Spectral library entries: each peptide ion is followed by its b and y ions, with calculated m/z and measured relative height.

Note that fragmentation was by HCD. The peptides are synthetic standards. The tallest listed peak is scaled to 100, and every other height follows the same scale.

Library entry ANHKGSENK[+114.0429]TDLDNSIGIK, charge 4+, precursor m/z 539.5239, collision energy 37
147.113	67	y1
186.087	12	b2
215.655	3	y4^2
242.117	4	b7^3
260.197	18	y2
317.218	100	y3
323.146	30	b3
362.672	7	b7^2
419.694	6	b8^2
430.302	40	y4
432.869	3	b11^3
451.241	11	b4
508.263	8	b5
517.334	52	y5
540.763	7	b9^2
591.286	7	b10^2
595.295	8	b6
631.377	52	y6
648.800	15	b11^2
670.328	11	b18^3
705.342	4	b12^2
724.337	7	b7
746.404	56	y7
838.380	16	b8
859.488	13	y8
974.515	10	y9
1075.563	7	y10

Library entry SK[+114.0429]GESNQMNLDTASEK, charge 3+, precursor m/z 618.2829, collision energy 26
147.113	4	y1
276.155	2	y2
330.177	11	b2
359.162	13	b6^2
363.187	8	y3
382.195	2	y7^2
387.199	2	b3
423.191	25	b7^2
434.225	6	y4
439.217	4	y8^2
488.711	6	b8^2
504.737	5	y9^2
516.241	6	b4
535.272	18	y5
545.733	7	b9^2
568.766	4	y10^2
602.275	7	b10^2
603.273	7	b5
650.299	57	y6
659.788	2	b11^2
717.316	17	b6
762.336	2	y14^2
763.383	41	y7
845.375	47	b7
877.426	100	y8
976.415	9	b8
1008.467	35	y9
1090.458	6	b9
1136.525	2	y10

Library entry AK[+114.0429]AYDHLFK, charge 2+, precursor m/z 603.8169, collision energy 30
147.113	20	y1
294.181	24	y2
314.182	19	b2
385.219	8	b3
400.688	9	b6^2
407.265	7	y3
457.230	6	b7^2
530.764	2	b8^2
544.324	14	y4
548.283	3	b4
568.298	22	y8^2
659.351	10	y5
663.310	3	b5
800.369	6	b6
822.414	28	y6
893.452	100	y7
913.453	15	b7
1060.521	10	b8

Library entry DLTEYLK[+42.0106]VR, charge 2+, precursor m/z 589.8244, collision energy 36
175.119	19	y1
229.118	32	b2
274.187	15	y2
279.192	1	y4^2
330.166	9	b3
360.724	2	y5^2
444.293	37	y3
459.209	2	b4
557.377	54	y4
720.440	100	y5
849.483	54	y6
950.531	60	y7

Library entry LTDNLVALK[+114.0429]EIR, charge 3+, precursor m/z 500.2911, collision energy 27
175.119	17	y1
215.139	28	b2
288.203	23	y2
330.195	15	y4^2
386.737	36	y5^2
417.246	39	y3
422.256	38	y6^2
444.209	36	b4
471.790	13	y7^2
528.332	7	y8^2
557.293	31	b5
585.354	9	y9^2
642.867	27	y10^2
656.361	9	b6
659.383	58	y4
693.391	39	y11^2
727.398	8	b7
772.468	37	y5
840.483	1	b8
843.505	100	y6
942.573	32	y7
1055.657	4	y8
1169.700	1	y9
1211.663	1	b10

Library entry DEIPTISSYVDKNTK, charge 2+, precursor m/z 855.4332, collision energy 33
147.113	3	y1
245.077	100	b2
248.160	5	y2
358.161	12	b3
362.203	8	y3
455.214	2	b4
490.298	20	y4
521.264	3	y9^2
556.261	3	b5
577.806	8	y10^2
605.325	16	y5
628.330	9	y11^2
669.345	1	b6
676.856	82	y12^2
704.394	11	y6
733.398	6	y13^2
867.457	11	y7
954.489	17	y8
1006.473	2	b9
1041.521	50	y9
1105.541	4	b10
1154.605	19	y10
1255.653	13	y11
1352.706	52	y12

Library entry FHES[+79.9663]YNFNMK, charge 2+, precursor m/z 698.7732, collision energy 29
147.113	22	y1
278.153	19	y2
285.135	100	b2
392.196	13	y3
414.177	24	b3
539.265	9	y4
625.239	60	y9^2
653.308	9	y5
816.371	13	y6
858.282	11	b6
983.369	10	y7
1005.350	11	b7
1112.412	11	y8
1119.393	12	b8

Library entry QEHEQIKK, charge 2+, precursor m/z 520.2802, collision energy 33
147.113	100	y1
258.108	18	b2
275.208	38	y2
388.292	9	y3
391.730	17	y6^2
395.167	44	b3
516.350	6	y4
524.210	43	b4

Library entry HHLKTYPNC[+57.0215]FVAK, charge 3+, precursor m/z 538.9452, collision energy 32
147.113	54	y1
218.150	32	y2
275.125	53	b2
309.180	8	b5^2
317.218	7	y3
388.209	19	b3
390.711	16	b6^2
418.210	46	y7^2
516.304	7	b4
576.274	20	b9^2
614.313	7	y10^2
624.317	19	y5
649.809	20	b10^2
670.855	8	y11^2
699.343	8	b11^2
738.360	24	y6
739.385	41	y12^2
780.415	14	b6
835.413	100	y7
998.476	7	y8
1099.524	16	y9

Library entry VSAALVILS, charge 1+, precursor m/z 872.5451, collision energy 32
219.134	4	y2
258.145	5	b3
329.182	25	b4
442.266	100	b5
541.334	54	b6
654.419	15	b7
767.503	2	b8

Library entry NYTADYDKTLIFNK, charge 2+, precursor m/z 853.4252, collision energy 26
147.113	13	y1
261.156	42	y2
408.224	100	y3
521.308	37	y4
634.392	15	y5
735.440	29	y6
796.404	38	y13^2
971.411	14	b8
978.562	6	y8
1072.458	6	b9
1185.542	21	b10
1256.652	11	y10
1298.626	43	b11
1445.695	13	b12